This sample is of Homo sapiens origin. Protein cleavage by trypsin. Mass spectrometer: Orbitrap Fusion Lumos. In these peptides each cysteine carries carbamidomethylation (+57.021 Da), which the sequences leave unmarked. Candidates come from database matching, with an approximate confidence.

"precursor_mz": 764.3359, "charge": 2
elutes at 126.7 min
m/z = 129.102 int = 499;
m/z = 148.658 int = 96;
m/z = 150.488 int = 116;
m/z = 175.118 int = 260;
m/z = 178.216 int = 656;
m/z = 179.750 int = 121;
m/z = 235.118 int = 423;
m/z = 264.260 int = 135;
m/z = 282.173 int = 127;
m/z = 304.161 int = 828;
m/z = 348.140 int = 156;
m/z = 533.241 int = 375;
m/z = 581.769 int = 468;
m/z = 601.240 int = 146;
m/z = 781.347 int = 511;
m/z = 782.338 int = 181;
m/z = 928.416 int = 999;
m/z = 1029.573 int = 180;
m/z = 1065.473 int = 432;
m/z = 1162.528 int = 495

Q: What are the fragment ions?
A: y1 (175.118); PH internal (235.118); y2 (304.161); b3-18 (348.140); y8^2 (533.241); y9^2 (581.769); y6 (781.347); y7 (928.416); y8 (1065.473); y9 (1162.528)

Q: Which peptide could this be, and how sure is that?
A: MSFPHFYQADER
Match probability: 0.99
Also possible: none found

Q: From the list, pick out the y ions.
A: y1, y2, y6, y7, y8 and y9.

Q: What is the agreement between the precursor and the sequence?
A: The calculated m/z comes out at 764.3379, for an error of -2.6 ppm.

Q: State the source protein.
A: Lysosome membrane protein 2 (SCARB2, Q14108), residues 337 to 348.